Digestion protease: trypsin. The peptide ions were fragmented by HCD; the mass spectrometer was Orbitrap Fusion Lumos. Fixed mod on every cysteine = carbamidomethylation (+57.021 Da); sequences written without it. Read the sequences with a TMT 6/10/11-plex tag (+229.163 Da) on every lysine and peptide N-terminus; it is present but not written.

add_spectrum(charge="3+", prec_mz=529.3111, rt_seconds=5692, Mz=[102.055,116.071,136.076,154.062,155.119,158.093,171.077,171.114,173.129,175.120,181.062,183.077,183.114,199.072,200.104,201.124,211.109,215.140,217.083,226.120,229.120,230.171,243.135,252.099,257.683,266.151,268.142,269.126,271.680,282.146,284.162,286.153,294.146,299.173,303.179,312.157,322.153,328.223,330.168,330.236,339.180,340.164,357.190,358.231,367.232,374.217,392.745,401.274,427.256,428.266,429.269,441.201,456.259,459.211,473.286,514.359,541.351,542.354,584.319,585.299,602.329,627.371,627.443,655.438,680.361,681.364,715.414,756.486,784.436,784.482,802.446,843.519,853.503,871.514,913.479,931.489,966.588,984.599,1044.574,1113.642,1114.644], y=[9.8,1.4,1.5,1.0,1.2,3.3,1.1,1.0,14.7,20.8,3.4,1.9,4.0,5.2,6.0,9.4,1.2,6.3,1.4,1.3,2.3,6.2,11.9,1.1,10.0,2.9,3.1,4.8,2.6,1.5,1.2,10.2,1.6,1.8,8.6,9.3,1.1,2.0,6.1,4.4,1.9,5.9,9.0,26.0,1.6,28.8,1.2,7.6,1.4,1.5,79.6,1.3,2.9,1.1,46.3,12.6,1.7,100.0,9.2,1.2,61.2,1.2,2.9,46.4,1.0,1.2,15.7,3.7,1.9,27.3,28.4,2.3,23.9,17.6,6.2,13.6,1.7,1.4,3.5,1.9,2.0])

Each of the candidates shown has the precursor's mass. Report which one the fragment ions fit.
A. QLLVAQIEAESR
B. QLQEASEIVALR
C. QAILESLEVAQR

C: QAILESLEVAQR. The b and y ion matches total 2 for A, 2 for B and 17 for C.

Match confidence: 99%
Identified fragments: imm. E = 102.055 | y1-NH3 = 158.093 | internal VA = 171.114 | internal SL-CO = 173.129 | y1 = 175.120 | internal SL-H2O = 183.114 | internal ES-H2O = 199.072 | internal AQ = 200.104 | internal SL = 201.124 | internal EV-H2O = 211.109 | internal LE-CO = 215.140 | internal ES = 217.083 | internal EV = 229.120 | intact tag = 230.171 | internal LE = 243.135 | y2-NH3 = 286.153 | internal VAQ = 299.173 | y2 = 303.179 | internal LES-H2O = 312.157 | internal LES = 330.168 | a1 = 330.236 | y3-NH3 = 357.190 | b1 = 358.231 | y3 = 374.217 | a2 = 401.274 | internal AILE = 427.256 | b2 = 429.269 | y4-NH3 = 456.259 | internal ESLE = 459.211 | y4 = 473.286 | a3 = 514.359 | b3 = 542.354 | y5-H2O = 584.319 | y5-NH3 = 585.299 | y5 = 602.329 | a4 = 627.443 | b4 = 655.438 | y6 = 715.414 | a5 = 756.486 | y7-H2O = 784.436 | b5 = 784.482 | y7 = 802.446 | a6 = 843.519 | b6-H2O = 853.503 | b6 = 871.514 | y8-H2O = 913.479 | y8 = 931.489 | b7-H2O = 966.588 | b7 = 984.599 | y9 = 1044.574 | b8 = 1113.642 | b8 13C = 1114.644